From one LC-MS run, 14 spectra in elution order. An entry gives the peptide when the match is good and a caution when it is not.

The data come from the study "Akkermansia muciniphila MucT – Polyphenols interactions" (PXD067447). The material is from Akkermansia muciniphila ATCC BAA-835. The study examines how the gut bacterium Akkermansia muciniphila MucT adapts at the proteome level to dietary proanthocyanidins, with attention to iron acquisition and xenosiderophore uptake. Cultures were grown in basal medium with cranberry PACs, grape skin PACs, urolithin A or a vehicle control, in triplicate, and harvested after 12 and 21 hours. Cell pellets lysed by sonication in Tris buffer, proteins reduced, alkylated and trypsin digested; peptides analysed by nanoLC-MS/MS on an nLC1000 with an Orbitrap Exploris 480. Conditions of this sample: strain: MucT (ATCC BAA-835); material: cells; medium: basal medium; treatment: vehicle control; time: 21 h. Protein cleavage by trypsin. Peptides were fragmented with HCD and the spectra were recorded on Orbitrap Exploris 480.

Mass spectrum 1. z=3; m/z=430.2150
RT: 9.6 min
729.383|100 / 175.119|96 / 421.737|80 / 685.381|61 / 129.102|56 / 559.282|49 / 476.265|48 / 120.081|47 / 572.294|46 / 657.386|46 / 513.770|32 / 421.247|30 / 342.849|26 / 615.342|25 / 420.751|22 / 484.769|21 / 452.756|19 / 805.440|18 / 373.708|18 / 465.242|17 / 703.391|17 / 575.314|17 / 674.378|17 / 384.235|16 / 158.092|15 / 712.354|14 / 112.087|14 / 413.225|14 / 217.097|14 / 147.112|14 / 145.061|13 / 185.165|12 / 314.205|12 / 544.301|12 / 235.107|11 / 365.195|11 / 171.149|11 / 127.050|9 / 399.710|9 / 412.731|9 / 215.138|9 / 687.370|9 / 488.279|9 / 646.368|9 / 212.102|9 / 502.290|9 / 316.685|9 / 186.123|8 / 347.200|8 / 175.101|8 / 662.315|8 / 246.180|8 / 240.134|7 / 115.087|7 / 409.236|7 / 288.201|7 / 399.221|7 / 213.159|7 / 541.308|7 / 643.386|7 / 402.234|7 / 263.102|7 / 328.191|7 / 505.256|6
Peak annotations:
175.12,y1+
347.20,y3+
559.28,y5+
687.37,y6+
465.24,y8++
513.77,y9++
342.85,y9+++
263.10,b2+
158.09,y1-NH3+
399.22,y7-H2O++
399.71,y7-NH3++
505.26,y9-NH3++
235.11,a2+
112.09,imm. R-NH3
120.08,imm. F
Shortlist:
#1 FDPNQKPDTAR | near certain
Molecular formula: C55H85N17O19
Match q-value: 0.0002

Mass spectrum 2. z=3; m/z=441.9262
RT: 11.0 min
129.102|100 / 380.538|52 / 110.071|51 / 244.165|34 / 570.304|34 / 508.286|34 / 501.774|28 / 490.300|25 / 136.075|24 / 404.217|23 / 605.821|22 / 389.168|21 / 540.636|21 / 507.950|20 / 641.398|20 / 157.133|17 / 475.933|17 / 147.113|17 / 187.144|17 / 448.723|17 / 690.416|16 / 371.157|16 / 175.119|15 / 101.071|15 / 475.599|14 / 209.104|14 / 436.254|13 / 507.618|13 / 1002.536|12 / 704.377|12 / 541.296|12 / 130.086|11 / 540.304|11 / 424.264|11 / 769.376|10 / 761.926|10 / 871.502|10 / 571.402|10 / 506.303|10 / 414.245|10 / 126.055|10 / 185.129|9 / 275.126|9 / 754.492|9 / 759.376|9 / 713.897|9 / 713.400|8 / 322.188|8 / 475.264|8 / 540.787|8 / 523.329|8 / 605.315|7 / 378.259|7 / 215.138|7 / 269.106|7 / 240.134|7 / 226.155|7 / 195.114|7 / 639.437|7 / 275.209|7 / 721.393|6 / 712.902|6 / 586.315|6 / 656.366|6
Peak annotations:
147.11,y1+
275.21,y2+
490.30,y4+
690.42,y6+
506.30,b4+
721.39,b6+
129.10,y1-H2O+
130.09,y1-NH3+
436.25,precursor-NH3+++
101.07,imm. Q
136.08,imm. Y
Shortlist:
#1 KTLYQSINTKK | very likely
Molecular formula: C59H102N16O18
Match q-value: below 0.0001

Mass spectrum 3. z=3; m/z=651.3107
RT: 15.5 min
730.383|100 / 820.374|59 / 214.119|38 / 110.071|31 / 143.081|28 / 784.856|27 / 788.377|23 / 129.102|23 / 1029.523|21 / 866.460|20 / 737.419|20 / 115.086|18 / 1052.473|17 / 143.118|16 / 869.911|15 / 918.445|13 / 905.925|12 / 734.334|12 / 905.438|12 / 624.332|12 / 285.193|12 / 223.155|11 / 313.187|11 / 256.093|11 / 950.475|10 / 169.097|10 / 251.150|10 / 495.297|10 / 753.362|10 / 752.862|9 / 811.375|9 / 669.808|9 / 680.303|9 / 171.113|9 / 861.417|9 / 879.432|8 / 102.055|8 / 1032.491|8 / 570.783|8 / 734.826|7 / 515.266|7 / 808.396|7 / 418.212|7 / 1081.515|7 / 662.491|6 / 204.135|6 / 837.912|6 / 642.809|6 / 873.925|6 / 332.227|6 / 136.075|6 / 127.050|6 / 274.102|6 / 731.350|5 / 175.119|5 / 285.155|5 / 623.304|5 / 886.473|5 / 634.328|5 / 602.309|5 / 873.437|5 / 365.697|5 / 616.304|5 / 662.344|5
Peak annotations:
175.12,y1+
680.30,y5+
808.40,y6+
879.43,y7+
950.48,y8+
1081.52,y9+
669.81,y11++
734.33,y12++
784.86,y13++
820.37,y14++
869.91,y15++
905.44,y16++
143.08,b2+
214.12,b3+
313.19,b4+
616.30,y5-CH4SO+
861.42,y7-H2O+
886.47,y8-CH4SO+
752.86,y13-CH4SO++
788.38,y14-CH4SO++
811.38,y14-H2O++
837.91,y15-CH4SO++
115.09,a2+
285.19,a4+
102.06,imm. E
753.36,y13-CH4SO++ M+1
Shortlist:
#1 AAAVATEQEMAAKTQEM(+15.99)R | near certain
Molecular formula: C78H134N24O30S2
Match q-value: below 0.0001
Further peaks fit a co-eluting peptide: GSEYELEYKGK [z=2] - y2+ 204.14, b3+ 274.10, y3+ 332.23, y5+ 624.33, y6+ 737.42, y7+ 866.46, y8+ 1029.52

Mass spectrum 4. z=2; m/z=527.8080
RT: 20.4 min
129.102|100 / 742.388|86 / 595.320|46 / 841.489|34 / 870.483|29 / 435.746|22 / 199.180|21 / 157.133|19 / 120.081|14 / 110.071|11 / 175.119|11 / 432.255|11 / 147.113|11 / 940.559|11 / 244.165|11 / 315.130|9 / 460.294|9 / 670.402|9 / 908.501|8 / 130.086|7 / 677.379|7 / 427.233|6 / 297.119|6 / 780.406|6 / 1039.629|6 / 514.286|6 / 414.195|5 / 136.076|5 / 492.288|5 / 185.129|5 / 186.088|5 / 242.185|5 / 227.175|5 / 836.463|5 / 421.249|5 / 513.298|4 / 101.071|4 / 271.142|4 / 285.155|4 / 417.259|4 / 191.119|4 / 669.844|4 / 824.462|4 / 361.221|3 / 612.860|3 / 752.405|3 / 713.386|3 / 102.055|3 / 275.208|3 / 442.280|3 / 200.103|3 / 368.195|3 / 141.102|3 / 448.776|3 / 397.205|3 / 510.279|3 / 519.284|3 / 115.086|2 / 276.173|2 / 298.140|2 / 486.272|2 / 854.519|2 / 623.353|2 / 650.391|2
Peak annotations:
175.12,y1+
361.22,y3+
432.26,y4+
595.32,y5+
742.39,y6+
870.48,y7+
435.75,y7++
492.29,y8++
185.13,b2+
460.29,b4+
623.35,b5+
427.23,y7-NH3++
442.28,b4-H2O+
157.13,a2+
242.19,internal LK
276.17,internal KF
120.08,imm. F
136.08,imm. Y
Shortlist:
#1 ALKFYASVR | near certain
Molecular formula: C50H79N13O12
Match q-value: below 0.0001

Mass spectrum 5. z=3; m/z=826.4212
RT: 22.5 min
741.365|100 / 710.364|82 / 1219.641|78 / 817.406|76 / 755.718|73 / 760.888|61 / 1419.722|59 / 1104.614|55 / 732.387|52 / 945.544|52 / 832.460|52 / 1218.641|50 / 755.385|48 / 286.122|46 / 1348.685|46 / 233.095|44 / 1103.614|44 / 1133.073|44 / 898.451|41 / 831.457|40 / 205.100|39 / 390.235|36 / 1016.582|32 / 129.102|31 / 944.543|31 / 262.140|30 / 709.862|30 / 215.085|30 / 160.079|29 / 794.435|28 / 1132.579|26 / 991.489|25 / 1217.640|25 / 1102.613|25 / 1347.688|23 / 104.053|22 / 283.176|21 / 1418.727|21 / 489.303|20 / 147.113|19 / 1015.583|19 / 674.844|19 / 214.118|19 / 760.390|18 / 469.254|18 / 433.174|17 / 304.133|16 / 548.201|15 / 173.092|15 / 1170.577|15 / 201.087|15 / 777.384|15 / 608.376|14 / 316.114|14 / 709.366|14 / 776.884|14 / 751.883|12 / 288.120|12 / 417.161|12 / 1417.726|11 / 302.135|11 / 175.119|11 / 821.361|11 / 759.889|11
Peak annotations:
147.11,y1+
898.45,y15++
991.49,y16++
1132.58,y19++
755.39,y19+++
214.12,b2+
129.10,y1-H2O+
283.18,a3+
104.05,imm. M
755.72,y19+++ M+1
1133.07,y19++ M+1
Shortlist:
#1 VNPGKWPLNMDKKDQTTEFTK | toss-up
Further peaks fit a co-eluting peptide: MTAEDSALVNEVKDK [z=2] - b2+ 233.10, y2+ 262.14, b3+ 304.13, y3+ 390.24, b4+ 433.17, y4+ 489.30, b5+ 548.20, y6+ 732.39, y7+ 831.46, y8+ 944.54, y9+ 1015.58, y10+ 1102.61, y11+ 1217.64, y13+ 1417.73

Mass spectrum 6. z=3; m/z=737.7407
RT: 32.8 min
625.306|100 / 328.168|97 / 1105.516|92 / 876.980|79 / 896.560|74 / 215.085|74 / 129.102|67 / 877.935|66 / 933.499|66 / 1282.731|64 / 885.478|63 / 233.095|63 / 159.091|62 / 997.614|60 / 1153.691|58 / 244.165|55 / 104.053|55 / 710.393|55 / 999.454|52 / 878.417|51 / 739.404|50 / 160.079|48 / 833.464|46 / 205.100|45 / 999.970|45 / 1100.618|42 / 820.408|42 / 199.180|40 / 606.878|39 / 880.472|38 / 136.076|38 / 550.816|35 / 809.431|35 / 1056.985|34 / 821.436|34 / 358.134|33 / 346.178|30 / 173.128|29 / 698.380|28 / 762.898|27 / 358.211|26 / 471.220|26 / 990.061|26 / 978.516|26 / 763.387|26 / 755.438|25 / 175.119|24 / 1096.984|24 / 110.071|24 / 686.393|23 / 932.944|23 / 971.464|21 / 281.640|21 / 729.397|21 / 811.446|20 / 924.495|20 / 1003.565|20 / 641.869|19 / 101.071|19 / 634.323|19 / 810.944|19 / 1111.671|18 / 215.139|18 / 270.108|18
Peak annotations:
244.17,y2+
358.21,y3+
896.56,y8+
997.61,y9+
1153.69,y11+
1282.73,y12+
641.87,y12++
755.44,y14++
876.98,y16++
990.06,y18++
233.10,b2+
346.18,b3+
129.10,y1-H2O+
810.94,y15-NH3++
215.09,b2-H2O+
328.17,b3-H2O+
205.10,a2+
358.13,internal DQN
471.22,internal IDQN
101.07,imm. Q
104.05,imm. M
811.45,y15-NH3++ M+1
Shortlist:
#1 MTLIDQNIEGVTPSKLINPK | near certain
Molecular formula: C97H167N25O31S
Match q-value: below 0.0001

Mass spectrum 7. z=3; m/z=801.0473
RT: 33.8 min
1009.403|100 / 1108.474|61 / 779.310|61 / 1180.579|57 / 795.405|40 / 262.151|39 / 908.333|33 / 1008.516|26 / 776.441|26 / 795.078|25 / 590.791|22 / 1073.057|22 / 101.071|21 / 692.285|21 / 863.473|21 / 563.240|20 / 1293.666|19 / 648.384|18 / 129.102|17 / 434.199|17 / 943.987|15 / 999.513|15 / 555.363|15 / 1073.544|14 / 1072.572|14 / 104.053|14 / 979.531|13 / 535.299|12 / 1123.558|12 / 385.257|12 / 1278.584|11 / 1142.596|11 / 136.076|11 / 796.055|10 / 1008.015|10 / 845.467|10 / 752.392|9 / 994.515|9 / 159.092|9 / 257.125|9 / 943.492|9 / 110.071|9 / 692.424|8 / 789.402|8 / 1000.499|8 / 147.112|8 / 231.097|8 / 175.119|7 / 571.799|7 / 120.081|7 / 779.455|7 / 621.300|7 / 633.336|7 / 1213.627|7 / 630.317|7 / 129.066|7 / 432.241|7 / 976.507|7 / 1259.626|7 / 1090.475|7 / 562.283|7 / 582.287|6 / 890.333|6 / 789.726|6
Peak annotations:
175.12,y1+
262.15,y2+
434.20,y4+
563.24,y5+
692.29,y6+
779.31,y7+
1009.40,y9+
1108.47,y10+
1278.58,y12+
535.30,b5+
648.38,b6+
776.44,b7+
863.47,b8+
432.24,b8++
994.52,b9+
1123.56,b10+
562.28,b10++
1180.58,b11+
590.79,b11++
1293.67,b12+
1090.48,y10-H2O+
845.47,b8-H2O+
976.51,b9-H2O+
231.10,internal TE
101.07,imm. Q
104.05,imm. M
110.07,imm. H
Shortlist:
#1 LVHNALQSMEGIVTESEEGDSR | near certain
Molecular formula: C98H161N29O39S
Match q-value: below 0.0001

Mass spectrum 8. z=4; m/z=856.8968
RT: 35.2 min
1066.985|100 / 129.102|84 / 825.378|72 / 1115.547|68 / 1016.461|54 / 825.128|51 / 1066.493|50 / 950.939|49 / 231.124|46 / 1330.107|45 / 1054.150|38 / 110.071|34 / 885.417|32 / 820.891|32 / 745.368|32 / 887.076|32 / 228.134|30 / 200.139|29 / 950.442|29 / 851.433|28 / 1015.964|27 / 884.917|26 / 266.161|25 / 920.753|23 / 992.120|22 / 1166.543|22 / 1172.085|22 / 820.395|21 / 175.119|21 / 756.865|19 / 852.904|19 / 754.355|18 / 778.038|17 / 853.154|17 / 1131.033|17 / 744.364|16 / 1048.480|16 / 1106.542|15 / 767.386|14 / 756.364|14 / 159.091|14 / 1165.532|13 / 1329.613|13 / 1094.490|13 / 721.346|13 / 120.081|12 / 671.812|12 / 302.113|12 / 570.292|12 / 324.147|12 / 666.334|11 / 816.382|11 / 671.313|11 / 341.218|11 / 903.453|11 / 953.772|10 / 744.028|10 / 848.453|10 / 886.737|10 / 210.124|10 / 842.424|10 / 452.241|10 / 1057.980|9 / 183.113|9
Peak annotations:
175.12,y1+
671.31,y10++
756.36,y12++
820.40,y13++
884.92,y14++
950.44,y15++
1015.96,y16++
1066.49,y17++
1329.61,y22++
886.74,y22+++
266.16,b2+
452.24,b3+
666.33,b5+
767.39,b6+
1094.49,b9+
1165.53,b10+
1057.98,y17-NH3++
754.36,b13-H2O++
110.07,imm. H
120.08,imm. F
159.09,imm. W
671.81,y10++ M+1
756.87,y12++ M+1
820.89,y13++ M+1
885.42,y14++ M+1
950.94,y15++ M+1
1016.46,y16++ M+1
1066.99,y17++ M+1
Shortlist:
#1 KHWDVTPDDAKTMMEQAVWCPANREYFR | near certain
Molecular formula: C151H222N42O44S3
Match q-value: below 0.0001

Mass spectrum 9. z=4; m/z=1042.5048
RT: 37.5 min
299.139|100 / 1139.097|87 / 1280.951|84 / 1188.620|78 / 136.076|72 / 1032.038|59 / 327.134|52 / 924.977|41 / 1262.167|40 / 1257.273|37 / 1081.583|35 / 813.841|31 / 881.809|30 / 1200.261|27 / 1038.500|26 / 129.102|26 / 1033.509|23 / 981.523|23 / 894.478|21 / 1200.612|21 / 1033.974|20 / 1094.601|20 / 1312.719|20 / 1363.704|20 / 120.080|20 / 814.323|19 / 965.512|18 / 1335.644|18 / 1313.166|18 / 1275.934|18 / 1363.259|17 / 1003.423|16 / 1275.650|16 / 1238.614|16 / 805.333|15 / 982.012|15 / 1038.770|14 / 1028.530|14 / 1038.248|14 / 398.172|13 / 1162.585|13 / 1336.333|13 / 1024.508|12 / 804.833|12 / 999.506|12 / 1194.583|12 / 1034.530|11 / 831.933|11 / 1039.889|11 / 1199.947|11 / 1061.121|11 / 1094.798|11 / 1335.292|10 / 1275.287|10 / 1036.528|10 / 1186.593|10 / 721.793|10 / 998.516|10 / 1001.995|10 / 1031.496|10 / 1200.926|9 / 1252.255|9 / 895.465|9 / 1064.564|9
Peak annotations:
894.48,y8+
965.51,y9+
831.93,y15++
924.98,y16++
981.52,y17++
1032.04,y18++
1081.58,y19++
1139.10,y20++
1188.62,y21++
1262.17,y22++
1199.95,y31+++
1257.27,y33+++
1280.95,y34+++
1335.29,y35+++
327.13,b2+
398.17,b3+
721.79,b12++
1003.42,b17++
813.84,b14-H2O++
814.32,b14-NH3++
299.14,a2+
1038.25,precursor-NH3++++
120.08,imm. F
136.08,imm. Y
1038.50,precursor-NH3++++ M+1
Shortlist:
#1 YYAGDNSERQEETTFVDVTLWNRQAEVAGNYLSKGR | very likely
Molecular formula: C181H272N52O62
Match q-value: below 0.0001

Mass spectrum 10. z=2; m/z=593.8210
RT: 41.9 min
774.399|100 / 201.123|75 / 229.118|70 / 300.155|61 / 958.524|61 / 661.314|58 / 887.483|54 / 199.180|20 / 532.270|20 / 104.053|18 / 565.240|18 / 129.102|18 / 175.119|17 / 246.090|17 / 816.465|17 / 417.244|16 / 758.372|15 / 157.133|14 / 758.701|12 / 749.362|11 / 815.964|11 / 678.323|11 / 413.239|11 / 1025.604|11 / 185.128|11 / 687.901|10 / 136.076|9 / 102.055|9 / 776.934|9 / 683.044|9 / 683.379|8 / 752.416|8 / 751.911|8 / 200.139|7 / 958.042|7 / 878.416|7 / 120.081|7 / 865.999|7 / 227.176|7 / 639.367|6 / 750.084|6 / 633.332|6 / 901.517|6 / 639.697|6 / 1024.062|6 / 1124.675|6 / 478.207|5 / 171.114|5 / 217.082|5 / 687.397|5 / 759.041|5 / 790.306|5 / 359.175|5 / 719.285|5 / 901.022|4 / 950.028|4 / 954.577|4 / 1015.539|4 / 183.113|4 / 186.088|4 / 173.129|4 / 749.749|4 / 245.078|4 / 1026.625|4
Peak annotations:
175.12,y1+
417.24,y3+
532.27,y4+
661.31,y5+
774.40,y6+
887.48,y7+
958.52,y8+
229.12,b2+
300.16,b3+
413.24,b4+
201.12,a2+
157.13,internal LA-CO
185.13,internal LA
199.18,internal LL-CO
217.08,internal ED-CO
227.18,internal LL
245.08,internal ED
102.06,imm. E
Shortlist:
#1 DLALLEDLER | near certain
Molecular formula: C51H87N13O19
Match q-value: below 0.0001

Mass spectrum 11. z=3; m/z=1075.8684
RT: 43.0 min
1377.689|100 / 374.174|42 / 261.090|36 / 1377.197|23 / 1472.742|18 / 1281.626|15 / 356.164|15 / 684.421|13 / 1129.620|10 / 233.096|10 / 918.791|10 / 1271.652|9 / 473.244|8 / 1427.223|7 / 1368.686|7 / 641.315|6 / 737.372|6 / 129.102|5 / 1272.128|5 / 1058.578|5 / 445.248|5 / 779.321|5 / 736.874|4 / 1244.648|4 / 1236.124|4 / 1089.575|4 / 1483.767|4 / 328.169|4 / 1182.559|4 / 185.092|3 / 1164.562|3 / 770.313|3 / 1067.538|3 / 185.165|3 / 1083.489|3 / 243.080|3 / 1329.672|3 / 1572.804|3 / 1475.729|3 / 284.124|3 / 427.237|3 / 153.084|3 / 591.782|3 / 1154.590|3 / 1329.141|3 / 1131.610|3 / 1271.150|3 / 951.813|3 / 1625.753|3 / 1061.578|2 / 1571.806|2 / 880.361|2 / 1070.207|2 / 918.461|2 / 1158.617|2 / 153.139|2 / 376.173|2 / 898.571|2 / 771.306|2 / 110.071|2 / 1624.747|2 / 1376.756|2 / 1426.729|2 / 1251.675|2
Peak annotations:
684.42,y5+
1058.58,y9+
1129.62,y10+
1244.65,y11+
1472.74,y13+
736.87,y13++
1571.81,y14+
1089.58,y20++
1271.15,y23++
1377.20,y25++
1426.73,y26++
261.09,b2+
374.17,b3+
473.24,b4+
1368.69,y25-NH3++
243.08,b2-H2O+
356.16,b3-H2O+
233.10,a2+
445.25,a4+
1070.21,precursor-NH3+++
284.12,internal PDA
328.17,internal VPM
427.24,internal VVPM
110.07,imm. H
737.37,y13++ M+1
1572.80,y14+ M+1
Shortlist:
#1 EMLVPDAYEGHGQKVVPMDAGCTIPWRLI | very likely
Molecular formula: C144H225N37O41S3
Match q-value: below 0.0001

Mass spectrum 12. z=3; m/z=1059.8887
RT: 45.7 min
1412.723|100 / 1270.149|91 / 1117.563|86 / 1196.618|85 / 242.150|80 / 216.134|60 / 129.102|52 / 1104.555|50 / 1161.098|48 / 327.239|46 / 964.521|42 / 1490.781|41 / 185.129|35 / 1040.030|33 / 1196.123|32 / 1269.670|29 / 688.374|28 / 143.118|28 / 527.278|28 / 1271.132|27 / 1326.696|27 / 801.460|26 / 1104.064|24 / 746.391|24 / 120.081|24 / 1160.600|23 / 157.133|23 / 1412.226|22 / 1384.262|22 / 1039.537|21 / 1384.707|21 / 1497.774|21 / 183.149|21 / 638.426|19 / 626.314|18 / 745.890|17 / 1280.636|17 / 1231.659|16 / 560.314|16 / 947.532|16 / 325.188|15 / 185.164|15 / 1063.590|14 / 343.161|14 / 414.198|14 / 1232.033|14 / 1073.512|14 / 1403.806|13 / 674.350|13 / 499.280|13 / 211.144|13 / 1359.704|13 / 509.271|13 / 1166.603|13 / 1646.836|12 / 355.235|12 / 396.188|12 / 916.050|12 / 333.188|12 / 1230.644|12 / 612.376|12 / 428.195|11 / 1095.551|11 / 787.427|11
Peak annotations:
626.31,y5+
1117.56,y10+
1230.64,y11+
1359.70,y12+
1039.54,y19++
1104.06,y20++
1160.60,y21++
1196.12,y22++
1269.67,y23++
1412.23,y26++
185.13,b2+
242.15,b3+
355.24,b4+
527.28,b6+
787.43,b8+
129.10,y1-H2O+
1095.55,y20-NH3++
509.27,b6-H2O+
157.13,a2+
327.24,a4+
343.16,internal GIGD
120.08,imm. F
1040.03,y19++ M+1
1161.10,y21++ M+1
1196.62,y22++ M+1
Shortlist:
#1 IAGIGDLFAIEGEFVTGKEIPSGHINTTYK | very likely
Molecular formula: C145H225N35O45
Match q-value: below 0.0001

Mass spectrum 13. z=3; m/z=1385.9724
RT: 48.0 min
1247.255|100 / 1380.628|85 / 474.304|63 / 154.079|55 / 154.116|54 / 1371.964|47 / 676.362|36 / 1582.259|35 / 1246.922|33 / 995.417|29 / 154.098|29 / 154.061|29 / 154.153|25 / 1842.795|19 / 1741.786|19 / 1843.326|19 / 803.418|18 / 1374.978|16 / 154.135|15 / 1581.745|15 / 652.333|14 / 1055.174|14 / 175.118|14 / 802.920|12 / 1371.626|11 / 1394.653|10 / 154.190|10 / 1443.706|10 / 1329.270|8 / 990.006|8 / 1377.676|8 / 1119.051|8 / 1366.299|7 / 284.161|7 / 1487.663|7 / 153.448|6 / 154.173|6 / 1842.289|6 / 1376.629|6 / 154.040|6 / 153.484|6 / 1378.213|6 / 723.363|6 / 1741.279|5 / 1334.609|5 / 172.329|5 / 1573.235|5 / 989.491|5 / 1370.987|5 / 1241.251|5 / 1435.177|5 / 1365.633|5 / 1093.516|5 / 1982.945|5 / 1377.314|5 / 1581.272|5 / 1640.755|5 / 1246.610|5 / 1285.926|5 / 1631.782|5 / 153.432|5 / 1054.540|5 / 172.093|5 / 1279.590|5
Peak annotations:
175.12,y1+
474.30,y4+
676.36,y6+
802.92,y13++
989.49,y16++
1581.27,y26++
995.42,b9+
803.42,y13++ M+1
Shortlist:
#1 TAMDTMTKDFESMQFRSGNPFEWMLVQRDSDLVSR | toss-up

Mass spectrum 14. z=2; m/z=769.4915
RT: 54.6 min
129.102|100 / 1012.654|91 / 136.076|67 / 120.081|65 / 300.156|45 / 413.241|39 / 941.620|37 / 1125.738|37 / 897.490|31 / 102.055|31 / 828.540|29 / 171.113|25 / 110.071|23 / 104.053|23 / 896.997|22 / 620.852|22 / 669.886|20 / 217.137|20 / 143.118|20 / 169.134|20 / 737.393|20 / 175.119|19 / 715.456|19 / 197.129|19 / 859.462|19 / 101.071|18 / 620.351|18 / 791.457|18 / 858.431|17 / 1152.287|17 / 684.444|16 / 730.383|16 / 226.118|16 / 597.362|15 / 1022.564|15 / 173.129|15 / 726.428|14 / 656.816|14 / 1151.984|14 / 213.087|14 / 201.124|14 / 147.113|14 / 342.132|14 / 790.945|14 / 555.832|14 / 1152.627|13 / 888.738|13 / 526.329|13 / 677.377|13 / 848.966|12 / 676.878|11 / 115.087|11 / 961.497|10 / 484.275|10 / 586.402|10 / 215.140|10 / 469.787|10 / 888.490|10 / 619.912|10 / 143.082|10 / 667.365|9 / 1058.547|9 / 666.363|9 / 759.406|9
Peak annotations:
147.11,y1+
586.40,y5+
715.46,y6+
828.54,y7+
941.62,y8+
1012.65,y9+
1125.74,y10+
619.91,y11++
684.44,y12++
171.11,b2+
300.16,b3+
413.24,b4+
526.33,b5+
597.36,b6+
129.10,y1-H2O+
143.12,a2+
102.06,imm. E
Shortlist:
#1 GIELIALLERIGLK | near certain
Molecular formula: C71H128N18O19
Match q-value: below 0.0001